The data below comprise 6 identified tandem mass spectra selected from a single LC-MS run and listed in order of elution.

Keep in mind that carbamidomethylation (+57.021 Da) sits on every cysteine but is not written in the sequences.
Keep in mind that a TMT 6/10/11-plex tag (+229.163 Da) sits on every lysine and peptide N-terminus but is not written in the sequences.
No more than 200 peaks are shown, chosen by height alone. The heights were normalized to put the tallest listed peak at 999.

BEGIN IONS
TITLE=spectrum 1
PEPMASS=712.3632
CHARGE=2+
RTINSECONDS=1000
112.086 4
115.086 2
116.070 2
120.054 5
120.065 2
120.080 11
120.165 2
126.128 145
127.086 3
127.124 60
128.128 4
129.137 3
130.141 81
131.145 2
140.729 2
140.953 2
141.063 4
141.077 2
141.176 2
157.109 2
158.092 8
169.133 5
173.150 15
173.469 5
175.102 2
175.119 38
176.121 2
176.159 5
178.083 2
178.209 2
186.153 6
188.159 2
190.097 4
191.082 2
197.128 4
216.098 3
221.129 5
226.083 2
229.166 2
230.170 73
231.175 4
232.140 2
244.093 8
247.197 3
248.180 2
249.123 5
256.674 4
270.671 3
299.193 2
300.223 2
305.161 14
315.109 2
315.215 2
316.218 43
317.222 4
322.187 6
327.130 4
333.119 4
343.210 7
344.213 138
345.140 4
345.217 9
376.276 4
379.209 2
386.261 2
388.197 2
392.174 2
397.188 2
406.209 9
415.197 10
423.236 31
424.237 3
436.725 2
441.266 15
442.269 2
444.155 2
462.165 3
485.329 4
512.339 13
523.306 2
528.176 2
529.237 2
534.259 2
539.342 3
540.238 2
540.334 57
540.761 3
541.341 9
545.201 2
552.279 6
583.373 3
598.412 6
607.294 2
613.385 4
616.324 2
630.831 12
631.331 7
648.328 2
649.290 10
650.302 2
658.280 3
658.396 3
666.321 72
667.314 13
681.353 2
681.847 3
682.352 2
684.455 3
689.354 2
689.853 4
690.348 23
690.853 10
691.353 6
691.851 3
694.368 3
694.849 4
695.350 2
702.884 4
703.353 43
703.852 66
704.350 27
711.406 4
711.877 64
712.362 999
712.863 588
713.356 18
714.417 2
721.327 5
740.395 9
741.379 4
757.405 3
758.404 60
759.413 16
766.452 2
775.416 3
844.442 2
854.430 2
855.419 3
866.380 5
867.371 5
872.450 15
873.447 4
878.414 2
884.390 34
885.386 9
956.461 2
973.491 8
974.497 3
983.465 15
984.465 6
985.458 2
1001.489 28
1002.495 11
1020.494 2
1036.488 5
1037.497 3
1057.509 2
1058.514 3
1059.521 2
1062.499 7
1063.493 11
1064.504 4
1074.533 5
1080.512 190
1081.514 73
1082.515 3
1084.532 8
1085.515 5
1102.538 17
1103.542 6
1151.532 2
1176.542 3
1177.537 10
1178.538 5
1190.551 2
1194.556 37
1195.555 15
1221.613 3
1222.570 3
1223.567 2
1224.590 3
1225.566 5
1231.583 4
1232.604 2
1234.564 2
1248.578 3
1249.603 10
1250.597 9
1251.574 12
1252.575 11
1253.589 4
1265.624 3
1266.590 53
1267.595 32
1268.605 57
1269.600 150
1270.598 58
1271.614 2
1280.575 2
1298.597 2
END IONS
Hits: {"NPVW[Dioxidation]NETFR": "90%"}
Chemical formula: C61[13C]4H95N16[15N]O19; Calculated monoisotopic mass: 1422.7095 Da; Intensity explained: 79%; Measured neutral mass: 1422.712 Da
Identified fragments:
112.086	Imm-R-NH3
120.080	Imm-F
126.128	reporter ion
127.124	reporter ion
128.128	reporter ion
129.137	reporter ion
130.141	reporter ion
131.145	reporter ion
157.109	y(1)-H2O
158.092	y(1)-NH3
169.133	int. PV-CO
175.119	y(1)
176.121	y(1) isotope
197.128	int. PV
216.098	int. NE-CO
221.129	int. TF-CO
226.083	int. NE-H2O
230.170	tag ion
231.175	tag ion isotope
244.093	int. NE
249.123	int. TF
305.161	y(2)-NH3
316.218	a(1)
317.222	a(1) isotope
322.187	y(2)
327.130	int. NET-H2O
333.119	int. W[Dioxidation]N
344.213	b(1)
345.140	int. NET
345.217	b(1) isotope
406.209	y(3)-NH3
415.197	int. PVW[Dioxidation]
423.236	y(3)
424.237	y(3) isotope
441.266	b(2)
442.269	b(2) isotope
444.155	int. W[Dioxidation]NE-H2O
462.165	int. W[Dioxidation]NE
512.339	a(3)
523.306	b(3)-NH3
529.237	int. PVW[Dioxidation]N
540.334	b(3)
540.761	y(8)++
541.341	b(3) isotope
552.279	y(4)
649.290	y(5)-NH3
658.280	int. PVW[Dioxidation]NE
666.321	y(5)
703.353	precursor-H2O++
703.852	precursor-NH3++
704.350	precursor-NH3++ isotope
712.362	precursor++
712.863	precursor++ isotope
740.395	b(4)-H2O
741.379	b(4)-NH3
758.404	b(4)
759.413	b(4) isotope
854.430	b(5)-H2O
855.419	b(5)-NH3
866.380	y(6)-H2O
867.371	y(6)-NH3
872.450	b(5)
873.447	b(5) isotope
884.390	y(6)
885.386	y(6) isotope
973.491	a(6)
974.497	a(6) isotope
983.465	y(7)
984.465	y(7) isotope
1001.489	b(6)
1002.495	b(6) isotope
1062.499	y(8)-H2O
1063.493	y(8)-NH3
1064.504	y(8)-NH3 isotope
1080.512	y(8)
1081.514	y(8) isotope
1082.515	y(8) 2nd isotope
1084.532	b(7)-H2O
1085.515	b(7)-NH3
1102.538	b(7)
1103.542	b(7) isotope
1221.613	a(8)
1249.603	b(8)
1250.597	b(8) isotope

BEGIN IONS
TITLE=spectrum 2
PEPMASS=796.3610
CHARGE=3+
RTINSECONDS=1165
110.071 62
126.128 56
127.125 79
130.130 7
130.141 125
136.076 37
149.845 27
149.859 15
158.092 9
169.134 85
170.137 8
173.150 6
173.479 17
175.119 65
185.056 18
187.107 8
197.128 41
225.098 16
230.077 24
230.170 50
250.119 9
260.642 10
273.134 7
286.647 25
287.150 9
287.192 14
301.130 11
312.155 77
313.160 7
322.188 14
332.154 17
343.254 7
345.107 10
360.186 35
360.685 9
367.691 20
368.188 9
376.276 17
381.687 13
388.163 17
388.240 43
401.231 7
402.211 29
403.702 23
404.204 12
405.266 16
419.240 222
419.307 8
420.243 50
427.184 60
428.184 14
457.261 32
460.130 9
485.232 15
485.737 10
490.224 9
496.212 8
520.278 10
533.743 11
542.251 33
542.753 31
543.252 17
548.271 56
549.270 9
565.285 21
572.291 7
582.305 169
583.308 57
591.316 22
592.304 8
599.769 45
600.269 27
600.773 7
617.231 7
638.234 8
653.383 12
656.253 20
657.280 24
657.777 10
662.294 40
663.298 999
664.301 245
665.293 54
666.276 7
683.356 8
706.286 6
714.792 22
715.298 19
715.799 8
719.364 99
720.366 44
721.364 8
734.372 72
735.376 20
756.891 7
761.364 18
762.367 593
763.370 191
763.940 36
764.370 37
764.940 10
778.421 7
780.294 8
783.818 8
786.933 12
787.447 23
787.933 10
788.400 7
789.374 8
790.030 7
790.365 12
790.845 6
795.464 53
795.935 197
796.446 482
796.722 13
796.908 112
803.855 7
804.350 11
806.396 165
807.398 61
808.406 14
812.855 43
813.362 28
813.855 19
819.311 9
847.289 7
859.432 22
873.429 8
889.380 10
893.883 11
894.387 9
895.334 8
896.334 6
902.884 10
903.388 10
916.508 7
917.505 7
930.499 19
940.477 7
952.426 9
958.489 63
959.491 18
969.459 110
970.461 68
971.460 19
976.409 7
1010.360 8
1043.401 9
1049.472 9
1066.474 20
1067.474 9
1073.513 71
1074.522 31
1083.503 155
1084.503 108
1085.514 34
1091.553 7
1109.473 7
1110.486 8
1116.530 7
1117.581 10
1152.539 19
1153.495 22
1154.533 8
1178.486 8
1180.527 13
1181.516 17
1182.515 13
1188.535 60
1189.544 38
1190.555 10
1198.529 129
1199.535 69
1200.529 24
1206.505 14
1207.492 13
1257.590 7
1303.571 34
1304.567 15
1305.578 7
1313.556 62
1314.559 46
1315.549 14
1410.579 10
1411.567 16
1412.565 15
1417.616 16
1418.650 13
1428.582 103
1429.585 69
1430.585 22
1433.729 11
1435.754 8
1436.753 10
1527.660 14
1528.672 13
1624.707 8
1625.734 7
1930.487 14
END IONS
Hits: {"GTCDVPVDDN[Deamidated]NYSHYPFR as its M+1 isotope": "90%"}
Chemical formula: C101[13C]4H149N26[15N]O35S; Calculated monoisotopic mass: 2385.0535 Da; Intensity explained: 77%; Measured neutral mass: 2386.061 Da (M+1 peak)
Identified fragments:
110.071	Imm-H
126.128	reporter ion
127.125	reporter ion
130.130	reporter ion
130.141	reporter ion
136.076	Imm-Y
158.092	y(1)-NH3
169.134	int. VP-CO
170.137	int. VP-CO isotope
175.119	y(1)
197.128	int. VP
225.098	int. SH
230.077	int. N[Deamidated]N
230.170	tag ion
273.134	int. HY-CO
287.192	b(1)
301.130	int. HY
312.155	int. DVP
313.160	int. DVP isotope
322.188	y(2)
345.107	int. DN[Deamidated]N
360.186	y(5)++
360.685	y(5)++ isotope
388.163	int. YSH
388.240	b(2)
401.231	y(3)-H2O
402.211	y(3)-NH3
403.702	y(6)++
404.204	y(6)++ isotope
419.240	y(3)
420.243	y(3) isotope
427.184	int. PVDD
428.184	int. PVDD isotope
460.130	int. DDN[Deamidated]N
485.232	y(7)++
485.737	y(7)++ isotope
520.278	a(3)
533.743	y(8)-NH3++
542.251	y(8)++
542.753	y(8)++ isotope
543.252	y(8)++ 2nd isotope
548.271	b(3)
549.270	b(3) isotope
582.305	y(4)
583.308	y(4) isotope
599.769	y(9)++
600.269	y(9)++ isotope
600.773	y(9)++ 2nd isotope
656.253	int. PVDDN[Deamidated]N
657.280	y(10)++
657.777	y(10)++ isotope
663.298	b(4)
664.301	b(4) isotope
706.286	y(11)-NH3++
714.792	y(11)++
715.298	y(11)++ isotope
715.799	y(11)++ 2nd isotope
719.364	y(5)
720.366	y(5) isotope
721.364	y(5) 2nd isotope
734.372	a(5)
735.376	a(5) isotope
762.367	b(5)
763.370	b(5) isotope
764.370	b(5) 2nd isotope
789.374	y(6)-NH3
790.030	precursor-H2O+++
790.365	precursor-H2O+++ isotope
803.855	y(13)-H2O++
804.350	y(13)-NH3++
806.396	y(6)
807.398	y(6) isotope
808.406	y(6) 2nd isotope
812.855	y(13)++
813.362	y(13)++ isotope
893.883	b(14)-H2O++
894.387	b(14)-H2O++ isotope
902.884	b(14)++
903.388	b(14)++ isotope
930.499	a(7)
940.477	b(7)-H2O
952.426	y(7)-NH3
958.489	b(7)
959.491	b(7) isotope
969.459	y(7)
970.461	y(7) isotope
971.460	y(7) 2nd isotope
1066.474	y(8)-NH3
1067.474	y(8)-NH3 isotope
1073.513	b(8)
1074.522	b(8) isotope
1083.503	y(8)
1084.503	y(8) isotope
1085.514	y(8) 2nd isotope
1180.527	y(9)-H2O
1188.535	b(9)
1189.544	b(9) isotope
1190.555	b(9) 2nd isotope
1198.529	y(9)
1199.535	y(9) isotope
1200.529	y(9) 2nd isotope
1303.571	b(10)
1304.567	b(10) isotope
1305.578	b(10) 2nd isotope
1313.556	y(10)
1314.559	y(10) isotope
1410.579	y(11)-H2O
1411.567	y(11)-NH3
1412.565	y(11)-NH3 isotope
1417.616	b(11)
1428.582	y(11)
1429.585	y(11) isotope
1430.585	y(11) 2nd isotope
1527.660	y(12)
1528.672	y(12) isotope
1624.707	y(13)

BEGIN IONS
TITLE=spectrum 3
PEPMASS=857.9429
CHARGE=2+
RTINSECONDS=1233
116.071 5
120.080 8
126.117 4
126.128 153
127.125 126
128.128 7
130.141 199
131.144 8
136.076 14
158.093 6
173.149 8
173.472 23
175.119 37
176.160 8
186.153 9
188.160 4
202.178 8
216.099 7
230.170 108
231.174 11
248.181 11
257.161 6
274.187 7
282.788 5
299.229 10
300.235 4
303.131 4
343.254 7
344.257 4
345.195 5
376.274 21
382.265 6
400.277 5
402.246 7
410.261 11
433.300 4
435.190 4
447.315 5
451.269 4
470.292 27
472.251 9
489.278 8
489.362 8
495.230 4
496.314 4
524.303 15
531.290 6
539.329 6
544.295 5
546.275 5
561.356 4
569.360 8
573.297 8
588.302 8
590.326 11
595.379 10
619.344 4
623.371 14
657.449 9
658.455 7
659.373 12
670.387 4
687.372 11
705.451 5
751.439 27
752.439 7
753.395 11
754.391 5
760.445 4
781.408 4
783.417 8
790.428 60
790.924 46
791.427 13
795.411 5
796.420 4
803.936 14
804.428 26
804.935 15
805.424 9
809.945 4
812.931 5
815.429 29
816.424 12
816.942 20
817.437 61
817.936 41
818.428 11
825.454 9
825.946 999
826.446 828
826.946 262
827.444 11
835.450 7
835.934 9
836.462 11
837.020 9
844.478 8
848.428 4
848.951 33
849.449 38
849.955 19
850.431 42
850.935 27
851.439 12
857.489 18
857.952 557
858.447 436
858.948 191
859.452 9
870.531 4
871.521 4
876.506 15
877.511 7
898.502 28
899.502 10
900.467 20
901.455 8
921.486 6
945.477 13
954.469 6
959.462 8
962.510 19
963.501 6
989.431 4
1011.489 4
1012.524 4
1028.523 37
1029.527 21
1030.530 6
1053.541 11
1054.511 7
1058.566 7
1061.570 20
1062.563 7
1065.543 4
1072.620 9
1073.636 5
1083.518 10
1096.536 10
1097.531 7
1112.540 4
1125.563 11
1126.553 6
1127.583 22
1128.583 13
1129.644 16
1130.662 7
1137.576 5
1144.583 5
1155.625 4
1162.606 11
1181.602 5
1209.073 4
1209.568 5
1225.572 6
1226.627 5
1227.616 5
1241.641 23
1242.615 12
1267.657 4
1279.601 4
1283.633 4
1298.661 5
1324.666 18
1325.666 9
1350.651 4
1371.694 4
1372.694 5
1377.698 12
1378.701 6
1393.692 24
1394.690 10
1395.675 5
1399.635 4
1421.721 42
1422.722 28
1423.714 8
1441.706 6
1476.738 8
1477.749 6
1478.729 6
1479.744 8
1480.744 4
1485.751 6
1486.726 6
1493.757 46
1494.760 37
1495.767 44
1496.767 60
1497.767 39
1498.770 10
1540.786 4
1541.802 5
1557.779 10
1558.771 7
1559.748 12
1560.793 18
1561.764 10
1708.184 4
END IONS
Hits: {"PM[Oxidation]NVQFYTSQVR": "85%"}
Chemical formula: C73[13C]4H120N19[15N]O22S; Calculated monoisotopic mass: 1713.8711 Da; Intensity explained: 55%; Measured neutral mass: 1713.871 Da
Identified fragments:
120.080	Imm-F
126.117	reporter ion
126.128	reporter ion
127.125	reporter ion
128.128	reporter ion
130.141	reporter ion
131.144	reporter ion
136.076	Imm-Y
158.093	y(1)-NH3
175.119	y(1)
230.170	tag ion
231.174	tag ion isotope
257.161	y(2)-NH3
274.187	y(2)
299.229	a(1)
300.235	a(1) isotope
402.246	y(3)
410.261	b(2)-CH4SO
472.251	y(4)-NH3
489.278	y(4)
524.303	b(3)-CH4SO
573.297	y(5)-NH3
588.302	b(3)
590.326	y(5)
623.371	b(4)-CH4SO
659.373	a(4)
687.372	b(4)
753.395	y(6)
754.391	y(6) isotope
815.429	b(5)
825.946	precursor-CH4SO++
826.446	precursor-CH4SO++ isotope
826.946	precursor-CH4SO++ 2nd isotope
827.444	precursor-CH4SO++ 3rd isotope
848.951	precursor-H2O++
849.449	precursor-H2O++ isotope
849.955	precursor-H2O++ 2nd isotope
898.502	b(6)-CH4SO
899.502	b(6)-CH4SO isotope
900.467	y(7)
945.477	b(6)-NH3
962.510	b(6)
1011.489	y(8)-NH3
1028.523	y(8)
1029.527	y(8) isotope
1030.530	y(8) 2nd isotope
1061.570	b(7)-CH4SO
1125.563	b(7)
1127.583	y(9)
1128.583	y(9) isotope
1162.606	b(8)-CH4SO
1226.627	b(8)
1241.641	y(10)
1324.666	y(11)-CH4SO
1325.666	y(11)-CH4SO isotope
1377.698	b(10)-CH4SO
1378.701	b(10)-CH4SO isotope
1441.706	b(10)
1540.786	b(11)
1541.802	b(11) isotope

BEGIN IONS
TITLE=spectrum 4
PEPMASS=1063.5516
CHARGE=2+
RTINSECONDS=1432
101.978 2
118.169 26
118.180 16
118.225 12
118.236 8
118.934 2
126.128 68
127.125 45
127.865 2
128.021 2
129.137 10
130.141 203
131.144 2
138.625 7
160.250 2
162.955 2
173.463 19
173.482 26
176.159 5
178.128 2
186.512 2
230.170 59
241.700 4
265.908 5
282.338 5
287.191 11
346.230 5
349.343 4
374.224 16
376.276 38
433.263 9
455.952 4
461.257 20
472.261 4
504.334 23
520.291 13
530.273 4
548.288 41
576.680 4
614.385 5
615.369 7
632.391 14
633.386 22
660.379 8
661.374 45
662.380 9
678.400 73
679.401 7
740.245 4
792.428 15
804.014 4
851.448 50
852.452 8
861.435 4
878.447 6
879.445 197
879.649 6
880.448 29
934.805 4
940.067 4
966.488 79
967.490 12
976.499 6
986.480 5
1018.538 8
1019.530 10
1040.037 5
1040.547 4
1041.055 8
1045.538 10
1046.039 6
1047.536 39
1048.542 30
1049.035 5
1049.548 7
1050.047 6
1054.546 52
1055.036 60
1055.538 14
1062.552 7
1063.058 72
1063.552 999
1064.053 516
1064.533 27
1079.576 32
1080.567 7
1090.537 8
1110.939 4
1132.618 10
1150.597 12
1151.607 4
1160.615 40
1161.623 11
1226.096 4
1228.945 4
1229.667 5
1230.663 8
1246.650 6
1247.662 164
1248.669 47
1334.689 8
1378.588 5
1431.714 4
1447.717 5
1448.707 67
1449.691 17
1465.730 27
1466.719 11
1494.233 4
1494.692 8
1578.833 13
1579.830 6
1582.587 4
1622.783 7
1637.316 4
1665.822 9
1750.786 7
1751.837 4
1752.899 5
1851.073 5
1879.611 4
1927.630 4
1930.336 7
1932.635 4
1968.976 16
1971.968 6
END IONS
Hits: {"GSSSLW[Dioxidation]PALSSCQQK": "90%"}
Chemical formula: C85[13C]8H150N22[15N]2O30S; Calculated monoisotopic mass: 2125.0879 Da; Intensity explained: 82%; Measured neutral mass: 2125.089 Da
Identified fragments:
126.128	reporter ion
127.125	reporter ion
129.137	reporter ion
130.141	reporter ion
131.144	reporter ion
230.170	tag ion
287.191	b(1)
346.230	a(2)
374.224	b(2)
376.276	y(1)
433.263	a(3)
461.257	b(3)
504.334	y(2)
520.291	a(4)
530.273	b(4)-H2O
548.288	b(4)
614.385	y(3)-H2O
615.369	y(3)-NH3
632.391	y(3)
661.374	b(5)
662.380	b(5) isotope
792.428	y(4)
851.448	a(6)
852.452	a(6) isotope
861.435	b(6)-H2O
879.445	b(6)
880.448	b(6) isotope
966.488	y(6)
967.490	y(6) isotope
976.499	b(7)
1047.536	b(8)
1048.542	b(8) isotope
1049.548	b(8) 2nd isotope
1054.546	precursor-H2O++
1063.552	precursor++
1064.053	precursor++ isotope
1079.576	y(7)
1132.618	y(8)-H2O
1150.597	y(8)
1151.607	y(8) isotope
1160.615	b(9)
1161.623	b(9) isotope
1229.667	y(9)-H2O
1247.662	b(10)
1248.669	b(10) isotope
1334.689	b(11)
1447.717	y(10)-H2O
1448.707	y(10)-NH3
1465.730	y(10)
1466.719	a(12)
1494.692	b(12)
1578.833	y(11)
1579.830	y(11) isotope
1622.783	b(13)
1665.822	y(12)
1752.899	y(13)

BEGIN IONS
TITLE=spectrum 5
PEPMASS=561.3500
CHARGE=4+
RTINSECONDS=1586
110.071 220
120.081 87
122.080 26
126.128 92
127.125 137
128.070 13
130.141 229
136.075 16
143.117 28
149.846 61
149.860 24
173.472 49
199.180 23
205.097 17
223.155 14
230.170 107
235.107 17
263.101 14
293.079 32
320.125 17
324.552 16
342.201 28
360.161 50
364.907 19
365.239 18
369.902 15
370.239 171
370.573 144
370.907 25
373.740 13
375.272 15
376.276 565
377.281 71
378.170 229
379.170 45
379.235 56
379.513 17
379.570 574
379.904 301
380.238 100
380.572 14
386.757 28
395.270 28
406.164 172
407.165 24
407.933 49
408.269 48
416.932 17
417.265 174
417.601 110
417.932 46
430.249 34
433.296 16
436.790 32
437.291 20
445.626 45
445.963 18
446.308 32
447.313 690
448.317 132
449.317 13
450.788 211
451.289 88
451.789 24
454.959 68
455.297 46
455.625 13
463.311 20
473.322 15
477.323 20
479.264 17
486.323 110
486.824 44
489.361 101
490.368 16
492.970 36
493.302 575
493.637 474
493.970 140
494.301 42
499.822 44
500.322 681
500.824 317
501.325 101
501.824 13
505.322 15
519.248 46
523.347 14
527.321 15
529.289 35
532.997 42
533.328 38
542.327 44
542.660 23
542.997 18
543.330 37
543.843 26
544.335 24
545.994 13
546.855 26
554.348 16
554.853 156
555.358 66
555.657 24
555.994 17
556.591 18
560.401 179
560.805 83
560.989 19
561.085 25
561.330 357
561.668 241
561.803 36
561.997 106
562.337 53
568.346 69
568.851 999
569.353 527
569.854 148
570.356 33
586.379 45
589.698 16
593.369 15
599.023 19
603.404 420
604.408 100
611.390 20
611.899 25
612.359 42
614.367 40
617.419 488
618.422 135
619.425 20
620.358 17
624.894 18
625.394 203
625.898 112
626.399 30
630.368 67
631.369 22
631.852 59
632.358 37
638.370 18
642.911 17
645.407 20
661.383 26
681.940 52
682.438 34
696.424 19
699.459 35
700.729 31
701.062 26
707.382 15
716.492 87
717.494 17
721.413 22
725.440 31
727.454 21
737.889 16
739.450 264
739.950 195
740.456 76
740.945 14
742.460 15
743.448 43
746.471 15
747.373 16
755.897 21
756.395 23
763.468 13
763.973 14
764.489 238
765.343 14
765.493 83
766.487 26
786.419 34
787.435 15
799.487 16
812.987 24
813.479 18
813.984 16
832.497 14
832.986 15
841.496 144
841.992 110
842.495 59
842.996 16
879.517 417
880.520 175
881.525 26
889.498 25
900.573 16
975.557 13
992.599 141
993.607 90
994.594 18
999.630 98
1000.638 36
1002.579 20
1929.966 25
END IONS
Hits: {"KANQVHIIDFGLAK as its M+1 isotope": "99%"}
Chemical formula: C95[13C]12H176N23[15N]3O25; Calculated monoisotopic mass: 2240.3614 Da; Intensity explained: 68%; Measured neutral mass: 2241.371 Da (M+1 peak)
Identified fragments:
110.071	Imm-H
120.081	Imm-F
126.128	reporter ion
127.125	reporter ion
130.141	reporter ion
205.097	int. FG
230.170	tag ion
235.107	int. DF-CO
263.101	int. DF
320.125	int. DFG
342.201	int. IID
376.276	y(1)
377.281	y(1) isotope
379.570	b(6)+++
379.904	b(6)+++ isotope
380.238	b(6)+++ 2nd isotope
380.572	b(6)+++ 3rd isotope
386.757	b(3)++
417.265	b(7)+++
417.601	b(7)+++ isotope
417.932	b(7)+++ 2nd isotope
447.313	y(2)
448.317	y(2) isotope
449.317	y(2) 2nd isotope
450.788	b(4)++
451.289	b(4)++ isotope
451.789	b(4)++ 2nd isotope
454.959	b(8)+++
455.297	b(8)+++ isotope
479.264	int. HIID
493.302	b(9)+++
493.637	b(9)+++ isotope
493.970	b(9)+++ 2nd isotope
494.301	b(9)+++ 3rd isotope
500.322	b(5)++
500.824	b(5)++ isotope
501.325	b(5)++ 2nd isotope
501.824	b(5)++ 3rd isotope
542.327	b(10)+++
542.660	b(10)+++ isotope
542.997	b(10)+++ 2nd isotope
556.591	precursor-H2O++++
568.851	b(6)++
569.353	b(6)++ isotope
569.854	b(6)++ 2nd isotope
570.356	b(6)++ 3rd isotope
599.023	b(12)+++
617.419	y(4)
618.422	y(4) isotope
619.425	y(4) 2nd isotope
625.394	b(7)++
625.898	b(7)++ isotope
626.399	b(7)++ 2nd isotope
681.940	b(8)++
682.438	b(8)++ isotope
739.450	b(9)++
739.950	b(9)++ isotope
740.456	b(9)++ 2nd isotope
764.489	y(5)
765.493	y(5) isotope
812.987	b(10)++
832.986	b(11)-NH3++
841.496	b(11)++
841.992	b(11)++ isotope
842.495	b(11)++ 2nd isotope
842.996	b(11)++ 3rd isotope
879.517	y(6)
880.520	y(6) isotope
881.525	y(6) 2nd isotope
900.573	b(4)
992.599	y(7)
993.607	y(7) isotope
999.630	b(5)
1000.638	b(5) isotope

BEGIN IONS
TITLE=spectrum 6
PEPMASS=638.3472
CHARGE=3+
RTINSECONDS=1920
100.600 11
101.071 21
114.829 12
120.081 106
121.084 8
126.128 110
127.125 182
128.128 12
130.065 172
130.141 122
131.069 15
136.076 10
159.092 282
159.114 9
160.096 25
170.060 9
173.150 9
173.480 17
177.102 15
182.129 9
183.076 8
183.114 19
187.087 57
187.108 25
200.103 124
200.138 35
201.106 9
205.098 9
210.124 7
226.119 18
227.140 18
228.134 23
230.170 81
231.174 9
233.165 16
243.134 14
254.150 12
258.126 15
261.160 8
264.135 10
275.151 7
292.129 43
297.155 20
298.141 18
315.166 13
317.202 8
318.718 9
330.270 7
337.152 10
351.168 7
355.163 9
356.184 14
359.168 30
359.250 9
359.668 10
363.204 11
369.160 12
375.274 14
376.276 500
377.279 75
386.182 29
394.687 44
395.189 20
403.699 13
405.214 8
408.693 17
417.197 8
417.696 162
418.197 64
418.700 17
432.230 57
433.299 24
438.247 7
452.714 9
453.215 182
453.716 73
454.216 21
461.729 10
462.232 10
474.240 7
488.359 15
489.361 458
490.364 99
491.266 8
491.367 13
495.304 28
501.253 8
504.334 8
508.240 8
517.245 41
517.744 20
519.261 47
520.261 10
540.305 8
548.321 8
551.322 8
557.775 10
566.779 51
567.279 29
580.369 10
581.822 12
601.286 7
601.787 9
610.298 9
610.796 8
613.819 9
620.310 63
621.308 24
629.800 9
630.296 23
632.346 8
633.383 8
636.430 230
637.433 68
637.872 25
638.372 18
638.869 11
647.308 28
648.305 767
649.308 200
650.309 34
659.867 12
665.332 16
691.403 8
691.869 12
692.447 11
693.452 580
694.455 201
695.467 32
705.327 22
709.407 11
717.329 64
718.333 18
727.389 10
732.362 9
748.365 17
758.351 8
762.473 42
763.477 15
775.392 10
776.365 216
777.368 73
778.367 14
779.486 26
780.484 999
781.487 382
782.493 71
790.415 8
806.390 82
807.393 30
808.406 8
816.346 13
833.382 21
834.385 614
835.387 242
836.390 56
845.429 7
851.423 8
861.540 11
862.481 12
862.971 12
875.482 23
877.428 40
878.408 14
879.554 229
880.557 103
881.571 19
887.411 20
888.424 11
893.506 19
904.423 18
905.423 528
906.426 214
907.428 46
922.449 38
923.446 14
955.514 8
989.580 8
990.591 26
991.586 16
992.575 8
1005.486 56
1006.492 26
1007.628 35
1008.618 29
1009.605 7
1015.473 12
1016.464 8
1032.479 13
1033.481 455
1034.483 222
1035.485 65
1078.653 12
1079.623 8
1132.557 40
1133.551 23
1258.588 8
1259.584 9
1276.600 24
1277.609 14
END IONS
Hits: {"SDSEWAQVSGFLK as its M+1 isotope": "99%"}
Chemical formula: C81[13C]8H136N18[15N]2O26; Calculated monoisotopic mass: 1911.0144 Da; Intensity explained: 79%; Measured neutral mass: 1912.020 Da (M+1 peak)
Identified fragments:
101.071	Imm-Q
120.081	Imm-F
121.084	Imm-F isotope
126.128	reporter ion
127.125	reporter ion
128.128	reporter ion
130.141	reporter ion
159.092	Imm-W
159.114	int. VS-CO
160.096	Imm-W isotope
177.102	int. GF-CO
187.108	int. VS
200.103	int. AQ
200.138	int. QV-CO
201.106	int. AQ isotope
205.098	int. GF
228.134	int. QV
230.170	tag ion
231.174	tag ion isotope
233.165	int. FL-CO
258.126	int. WA
261.160	int. FL
292.129	int. SGF
297.155	int. QVS-H2O
315.166	int. QVS
317.202	b(1)
318.718	y(3)++
359.250	y(1)-NH3
376.276	y(1)
377.279	y(1) isotope
386.182	int. WAQ
405.214	int. SGFL
432.230	b(2)
489.361	y(2)
490.364	y(2) isotope
491.266	a(3)
491.367	y(2) 2nd isotope
495.304	y(7)-H2O++
501.253	b(3)-H2O
519.261	b(3)
520.261	b(3) isotope
620.310	a(4)
621.308	a(4) isotope
630.296	b(4)-H2O
636.430	y(3)
637.433	y(3) isotope
648.305	b(4)
649.308	b(4) isotope
650.309	b(4) 2nd isotope
693.452	y(4)
694.455	y(4) isotope
762.473	y(5)-H2O
763.477	y(5)-H2O isotope
780.484	y(5)
781.487	y(5) isotope
782.493	y(5) 2nd isotope
806.390	a(5)
807.393	a(5) isotope
834.385	b(5)
835.387	b(5) isotope
836.390	b(5) 2nd isotope
861.540	y(6)-H2O
877.428	a(6)
879.554	y(6)
880.557	y(6) isotope
887.411	b(6)-H2O
905.423	b(6)
906.426	b(6) isotope
907.428	b(6) 2nd isotope
990.591	y(7)-NH3
991.586	y(7)-NH3 isotope
1005.486	a(7)
1006.492	a(7) isotope
1015.473	b(7)-H2O
1033.481	b(7)
1034.483	b(7) isotope
1035.485	b(7) 2nd isotope
1078.653	y(8)
1132.557	b(8)
1133.551	b(8) isotope
1258.588	b(10)-H2O
1259.584	b(10)-NH3
1276.600	b(10)
1277.609	b(10) isotope

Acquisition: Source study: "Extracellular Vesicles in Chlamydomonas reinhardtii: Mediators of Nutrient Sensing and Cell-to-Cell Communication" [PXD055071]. The biological source of the sample is Chlamydomonas reinhardtii. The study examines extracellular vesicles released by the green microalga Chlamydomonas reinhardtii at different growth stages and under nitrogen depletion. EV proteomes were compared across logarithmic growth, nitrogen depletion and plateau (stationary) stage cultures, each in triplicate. Recorded for this sample: material: extracellular vesicles from culture medium. The digest was prepared with trypsin. The mass spectrometer used was Orbitrap Fusion, with HCD as the fragmentation method.